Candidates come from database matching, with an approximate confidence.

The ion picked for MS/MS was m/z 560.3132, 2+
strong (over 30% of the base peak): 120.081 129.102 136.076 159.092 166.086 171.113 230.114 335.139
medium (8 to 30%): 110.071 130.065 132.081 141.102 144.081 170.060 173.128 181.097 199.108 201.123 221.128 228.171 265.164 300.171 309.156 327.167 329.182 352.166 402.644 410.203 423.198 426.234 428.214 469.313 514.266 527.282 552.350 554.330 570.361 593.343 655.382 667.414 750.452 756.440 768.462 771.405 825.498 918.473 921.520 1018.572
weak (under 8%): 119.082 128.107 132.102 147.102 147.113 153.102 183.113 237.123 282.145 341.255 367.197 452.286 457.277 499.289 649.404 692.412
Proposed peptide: TPTQVKIWF (very high, 99%)
Modifications: none | Calculated monoisotopic mass: 1118.6124 Da | Error: -0.5 ppm | Share of listed intensity explained: 57% | Bonds covered: 7 of 8 | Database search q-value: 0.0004 | Precursor neutral mass: 1118.612 Da
Ion assignments:
mz,ion
120.081,immonium F
159.092,immonium W
166.086,y1
171.113,a2
181.097,b2-H2O
199.108,b2
228.171,int. VK
230.114,int. TQ
282.145,b3-H2O
300.171,int. IW
309.156,int. PTQ-H2O
327.167,int. PTQ
329.182,int. TQV
341.255,int. VKI
352.166,y2
410.203,b4-H2O
426.234,int. PTQV
428.214,b4
457.277,int. TQVK
469.313,int. QVKI
499.289,a5
527.282,b5
554.330,int. PTQVK
593.343,y4
655.382,b6
667.414,int. PTQVKI
692.412,y5
750.452,b7-H2O
768.462,b7
921.520,y7
1018.572,y8

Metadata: The biological material was derived from Homo sapiens. Peptides analyzed as is, no protease digest. Tandem mass spectra were obtained on orbitrap.